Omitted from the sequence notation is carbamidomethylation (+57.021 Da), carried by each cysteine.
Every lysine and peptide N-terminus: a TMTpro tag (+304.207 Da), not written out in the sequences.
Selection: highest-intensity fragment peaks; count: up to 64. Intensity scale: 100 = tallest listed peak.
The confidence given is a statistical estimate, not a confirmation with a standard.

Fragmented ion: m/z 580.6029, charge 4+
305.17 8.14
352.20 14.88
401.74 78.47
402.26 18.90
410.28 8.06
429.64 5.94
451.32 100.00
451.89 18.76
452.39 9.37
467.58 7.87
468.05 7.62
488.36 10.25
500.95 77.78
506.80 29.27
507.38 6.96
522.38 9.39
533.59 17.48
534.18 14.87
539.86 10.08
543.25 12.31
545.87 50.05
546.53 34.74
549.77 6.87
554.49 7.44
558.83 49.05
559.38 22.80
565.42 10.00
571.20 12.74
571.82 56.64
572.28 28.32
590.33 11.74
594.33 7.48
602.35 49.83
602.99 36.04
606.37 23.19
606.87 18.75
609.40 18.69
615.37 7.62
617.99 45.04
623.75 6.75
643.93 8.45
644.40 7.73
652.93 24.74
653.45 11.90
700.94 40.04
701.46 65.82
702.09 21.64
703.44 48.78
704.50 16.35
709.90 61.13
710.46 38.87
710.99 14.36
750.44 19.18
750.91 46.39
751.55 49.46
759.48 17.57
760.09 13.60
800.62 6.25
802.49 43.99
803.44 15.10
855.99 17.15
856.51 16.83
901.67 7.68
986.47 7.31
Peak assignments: 305.17 is y3²⁺ | 410.28 is y5²⁺ | 451.32 is y1 | 488.36 is y6²⁺ | 506.80 is y11³⁺ | 522.38 is y2 | 539.86 is y12³⁺ | 545.87 is y7²⁺ | 549.77 is b8-H2O²⁺ | 558.83 is b8²⁺ | 572.28 is b3-H2O | 590.33 is b3 | 602.35 is y8²⁺ | 606.37 is b9-H2O²⁺ | 609.40 is y3 | 615.37 is b9²⁺ | 652.93 is y9²⁺ | 703.44 is b4 | 704.50 is b4 isotope | 709.90 is y10²⁺ | 750.91 is b11²⁺ | 759.48 is y11²⁺ | 802.49 is b5 | 803.44 is b5 isotope | 855.99 is b13²⁺ | 901.67 is b6
Possible identities: {"DVALVVNTLDRPISAK": "almost certain"}
PTMs: only the fixed ones
Monoisotopic mass: 2318.3819 Da
Explained intensity: 45%
Bonds covered: 12 of 15
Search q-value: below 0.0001
Taxon: Streptomyces formicae
Measured neutral mass: 2318.382 Da
Order taken from the database: D1-A3, P12-I13

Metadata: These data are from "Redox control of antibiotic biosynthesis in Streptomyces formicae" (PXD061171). Species sampled: Streptomyces formicae. Conditions of this sample: material: whole-cell biomass; medium: SFM agar; time: 5 days growth. The peptides come from proteins digested with trypsin. Acquisition: CID on Orbitrap Eclipse. Expect fragment mass errors of up to 0.5 m/z.